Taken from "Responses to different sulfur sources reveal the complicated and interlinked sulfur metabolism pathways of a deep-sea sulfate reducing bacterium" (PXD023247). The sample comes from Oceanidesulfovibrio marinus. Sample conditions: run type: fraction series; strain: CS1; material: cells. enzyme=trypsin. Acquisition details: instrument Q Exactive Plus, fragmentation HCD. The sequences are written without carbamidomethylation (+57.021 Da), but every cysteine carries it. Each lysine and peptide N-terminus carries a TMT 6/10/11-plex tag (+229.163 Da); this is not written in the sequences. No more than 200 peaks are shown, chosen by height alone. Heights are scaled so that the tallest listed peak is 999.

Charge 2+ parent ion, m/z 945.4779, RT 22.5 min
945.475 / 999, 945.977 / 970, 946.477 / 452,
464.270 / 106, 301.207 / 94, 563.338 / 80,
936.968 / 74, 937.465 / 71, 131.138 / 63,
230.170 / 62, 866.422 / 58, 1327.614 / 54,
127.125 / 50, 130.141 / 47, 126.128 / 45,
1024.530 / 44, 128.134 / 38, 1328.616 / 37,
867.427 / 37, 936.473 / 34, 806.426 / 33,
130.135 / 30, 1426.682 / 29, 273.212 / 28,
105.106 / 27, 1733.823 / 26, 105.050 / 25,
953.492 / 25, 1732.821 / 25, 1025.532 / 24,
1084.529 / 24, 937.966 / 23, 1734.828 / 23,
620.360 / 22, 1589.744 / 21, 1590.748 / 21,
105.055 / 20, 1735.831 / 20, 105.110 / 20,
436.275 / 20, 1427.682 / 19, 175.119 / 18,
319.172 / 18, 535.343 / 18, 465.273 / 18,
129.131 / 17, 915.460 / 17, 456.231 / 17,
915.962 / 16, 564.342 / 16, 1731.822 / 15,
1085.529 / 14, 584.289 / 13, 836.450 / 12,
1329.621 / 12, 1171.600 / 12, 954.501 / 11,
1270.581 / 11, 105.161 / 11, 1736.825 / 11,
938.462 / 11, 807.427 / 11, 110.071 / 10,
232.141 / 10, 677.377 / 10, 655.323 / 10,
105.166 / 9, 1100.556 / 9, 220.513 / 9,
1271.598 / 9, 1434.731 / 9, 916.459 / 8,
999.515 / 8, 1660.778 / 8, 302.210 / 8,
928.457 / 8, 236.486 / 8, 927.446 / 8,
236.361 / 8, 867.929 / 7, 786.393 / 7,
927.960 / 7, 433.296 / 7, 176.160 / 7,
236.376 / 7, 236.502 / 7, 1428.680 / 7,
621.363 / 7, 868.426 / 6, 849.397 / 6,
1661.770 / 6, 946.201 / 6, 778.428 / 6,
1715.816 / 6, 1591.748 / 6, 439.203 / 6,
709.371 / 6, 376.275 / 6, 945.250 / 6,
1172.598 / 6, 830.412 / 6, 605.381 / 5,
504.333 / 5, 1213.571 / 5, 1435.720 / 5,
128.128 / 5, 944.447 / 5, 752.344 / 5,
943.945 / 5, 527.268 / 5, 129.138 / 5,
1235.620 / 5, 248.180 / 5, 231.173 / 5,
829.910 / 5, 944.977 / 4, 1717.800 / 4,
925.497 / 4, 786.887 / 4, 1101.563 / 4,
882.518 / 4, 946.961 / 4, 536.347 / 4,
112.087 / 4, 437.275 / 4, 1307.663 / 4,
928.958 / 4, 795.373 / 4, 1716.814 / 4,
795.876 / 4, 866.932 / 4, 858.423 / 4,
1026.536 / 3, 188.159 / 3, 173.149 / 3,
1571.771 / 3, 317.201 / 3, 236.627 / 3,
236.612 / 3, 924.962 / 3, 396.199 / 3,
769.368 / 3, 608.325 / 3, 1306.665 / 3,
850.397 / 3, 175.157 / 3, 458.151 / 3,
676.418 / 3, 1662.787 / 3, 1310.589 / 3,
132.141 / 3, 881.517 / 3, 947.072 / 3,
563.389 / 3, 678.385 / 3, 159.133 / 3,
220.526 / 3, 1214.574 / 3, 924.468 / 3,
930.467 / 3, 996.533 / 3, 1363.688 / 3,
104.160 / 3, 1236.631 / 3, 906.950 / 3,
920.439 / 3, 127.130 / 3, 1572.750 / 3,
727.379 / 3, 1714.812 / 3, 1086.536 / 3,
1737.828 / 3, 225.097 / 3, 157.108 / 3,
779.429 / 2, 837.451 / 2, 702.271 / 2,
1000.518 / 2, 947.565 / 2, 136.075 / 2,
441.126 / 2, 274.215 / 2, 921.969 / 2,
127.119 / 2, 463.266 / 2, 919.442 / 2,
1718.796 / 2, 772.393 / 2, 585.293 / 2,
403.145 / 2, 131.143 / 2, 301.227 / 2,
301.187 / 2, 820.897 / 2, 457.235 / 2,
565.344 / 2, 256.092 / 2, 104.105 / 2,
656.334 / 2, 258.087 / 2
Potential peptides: {"AYVGGEFAPNAGAHSGR": "confident"}
Cleavages seen: 16 of 16 | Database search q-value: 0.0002 | Protein match: Dissimilatory-type sulfite reductase subunit alpha (dsrA, A0A6P1ZMT0) | Taxon: Oceanidesulfovibrio marinus | Observed mass: 1888.941 Da | Order taken from the database: none
Peak identities: H immonium 110.071; R-NH3 immonium 112.087; tag reporter 126.128; tag reporter 127.119; tag reporter 127.125; tag reporter 127.130; tag reporter 128.128; tag reporter 128.134; tag reporter 129.131; tag reporter 129.138; tag reporter 130.135; tag reporter 130.141; tag reporter 131.138; tag reporter 131.143; tag reporter M+1 132.141; Y immonium 136.075; y1-H2O 157.108; y1 175.119; internal-HS 225.097; tag ion 230.170; tag ion M+1 231.173; y2 232.141; a1 273.212; a1 M+1 274.215; b1 301.207; b1 M+1 302.210; y3 319.172; a2 436.275; a2 M+1 437.275; y4-NH3 439.203; y4 456.231; y4 M+1 457.235; b2 464.270; b2 M+1 465.273; y5 527.268; a3 535.343; a3 M+1 536.347; b3 563.338; b3 M+1 564.342; b3 M+2 565.344; y6 584.289; y6 M+1 585.293; b4 620.360; b4 M+1 621.363; y7 655.323; b5 677.377; b5 M+1 678.385; y8-NH3 752.344; y8 769.368; a6 778.428; a6 M+1 779.429; b14++ 786.393; y16++ 795.373; y16++ M+1 795.876; b6 806.426; b6 M+1 807.427; b15-H2O++ 820.897; b15++ 829.910; b15++ M+1 830.412; y9-NH3 849.397; y9-NH3 M+1 850.397; b16++ 858.423; y9 866.422; y9 M+1 867.427; y9 M+2 868.426; y10-H2O 919.442; y10-NH3 920.439; a7 925.497; prec-H2O++ 936.473; prec-NH3++ 936.968; prec-NH3++ M+1 937.465; prec-NH3++ M+2 937.966; prec-NH3++ M+3 938.462; prec++ 945.475; prec++ M+1 945.977; prec++ M+2 946.477; b7 953.492; b7 M+1 954.501; a8 996.533; b8 1024.530; b8 M+1 1025.532; b8 M+2 1026.536; y11 1084.529; y11 M+1 1085.529; y11 M+2 1086.536; y12 1213.571; y12 M+1 1214.574; b10 1235.620; b10 M+1 1236.631; y13 1270.581; b11 1306.665; b11 M+1 1307.663; y14-NH3 1310.589; y14 1327.614; y14 M+1 1328.616; y14 M+2 1329.621; b12 1363.688; y15 1426.682; y15 M+1 1427.682; y15 M+2 1428.680; b13 1434.731; b14 1571.771; y16 1589.744; y16 M+1 1590.748; y16 M+2 1591.748